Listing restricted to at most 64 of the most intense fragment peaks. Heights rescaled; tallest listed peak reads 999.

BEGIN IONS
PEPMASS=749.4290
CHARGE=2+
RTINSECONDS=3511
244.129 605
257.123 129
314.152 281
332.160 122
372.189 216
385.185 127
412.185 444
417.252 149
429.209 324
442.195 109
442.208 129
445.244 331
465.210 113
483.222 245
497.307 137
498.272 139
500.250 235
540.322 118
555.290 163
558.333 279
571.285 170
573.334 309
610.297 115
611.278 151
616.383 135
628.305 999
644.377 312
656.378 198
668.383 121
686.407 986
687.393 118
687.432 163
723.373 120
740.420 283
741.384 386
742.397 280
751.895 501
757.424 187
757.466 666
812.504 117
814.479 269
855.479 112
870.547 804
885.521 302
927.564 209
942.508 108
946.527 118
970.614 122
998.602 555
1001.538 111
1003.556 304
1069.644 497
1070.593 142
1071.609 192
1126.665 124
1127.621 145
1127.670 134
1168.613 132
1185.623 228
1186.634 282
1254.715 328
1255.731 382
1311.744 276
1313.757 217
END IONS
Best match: ALKPSFLIGAAGQGPA
Chance of being right: 99%
Modifications: none; Intensity explained: 62%; Cleavages seen: 11 of 15; Precursor neutral mass: 1496.843 Da; Specificity: one end was not made by the enzyme; Order not shown by the fragments: A1-K3, P4-S5, P15-A16
Matched peaks: 628.305 (y8) | 870.547 (b8) | 757.466 (b7) | 244.129 (y3) | 998.602 (b10) | 1069.644 (b11) | 412.185 (y5-NH3) | 741.384 (y9) | 445.244 (internal PSFL) | 1254.715 (b13) | 429.209 (y5) | 644.377 (b6) | 740.420 (precursor-H2O++) | 1186.634 (y13 13C) | 314.152 (internal PSF-H2O) | 558.333 (internal PSFLI) | 1311.744 (b14) | 483.222 (y6-NH3) | 500.250 (y6) | 1185.623 (y13) | 372.189 (y4) | 927.564 (b9) | 656.378 (b14++) | 571.285 (y7) | 611.278 (y8-NH3) | 497.307 (b5) | 616.383 (a6) | 1127.670 (b12 13C) | 1168.613 (y13-NH3) | 257.123 (internal AGQ) | 1126.665 (b12) | 332.160 (internal PSF) | 970.614 (a10) | 1001.538 (y11)

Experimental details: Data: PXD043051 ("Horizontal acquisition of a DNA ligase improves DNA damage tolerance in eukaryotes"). The sample was prepared from Adineta vaga. Sample conditions: material: whole animal soluble protein extract. Proteins were digested with trypsin. Instrument = timsTOF Pro.